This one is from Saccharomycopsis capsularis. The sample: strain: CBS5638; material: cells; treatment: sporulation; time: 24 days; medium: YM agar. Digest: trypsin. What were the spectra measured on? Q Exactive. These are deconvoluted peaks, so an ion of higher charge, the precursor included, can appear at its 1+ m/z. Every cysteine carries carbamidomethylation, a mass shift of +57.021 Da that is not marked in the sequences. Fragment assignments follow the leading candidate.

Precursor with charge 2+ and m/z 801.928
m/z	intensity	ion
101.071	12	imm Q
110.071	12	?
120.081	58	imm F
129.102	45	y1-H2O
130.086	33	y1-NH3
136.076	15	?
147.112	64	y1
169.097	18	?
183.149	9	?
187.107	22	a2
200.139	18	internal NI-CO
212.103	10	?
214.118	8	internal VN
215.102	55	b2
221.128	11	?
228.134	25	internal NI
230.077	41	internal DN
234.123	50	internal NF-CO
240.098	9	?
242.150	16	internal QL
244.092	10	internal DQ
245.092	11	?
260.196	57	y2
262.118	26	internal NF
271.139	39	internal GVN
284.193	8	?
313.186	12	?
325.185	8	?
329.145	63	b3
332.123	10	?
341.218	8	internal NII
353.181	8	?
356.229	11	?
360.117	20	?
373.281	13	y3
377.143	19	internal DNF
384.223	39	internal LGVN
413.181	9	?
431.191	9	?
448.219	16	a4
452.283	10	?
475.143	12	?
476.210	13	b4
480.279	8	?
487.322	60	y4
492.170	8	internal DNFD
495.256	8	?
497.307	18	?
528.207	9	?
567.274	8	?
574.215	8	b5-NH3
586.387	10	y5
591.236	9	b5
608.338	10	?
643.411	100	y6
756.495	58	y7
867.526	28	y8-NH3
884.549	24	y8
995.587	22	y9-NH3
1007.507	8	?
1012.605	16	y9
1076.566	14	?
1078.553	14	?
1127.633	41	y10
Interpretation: VDNFDQQLGVNIIK (prob. 0.99)
PTMs: none; Chemical formula: C71H115N19O23; Monoisotopic mass: 1601.8413 Da; Matched intensity: 79%; Precursor neutral mass: 1601.841 Da; Order taken from the database: V1-D2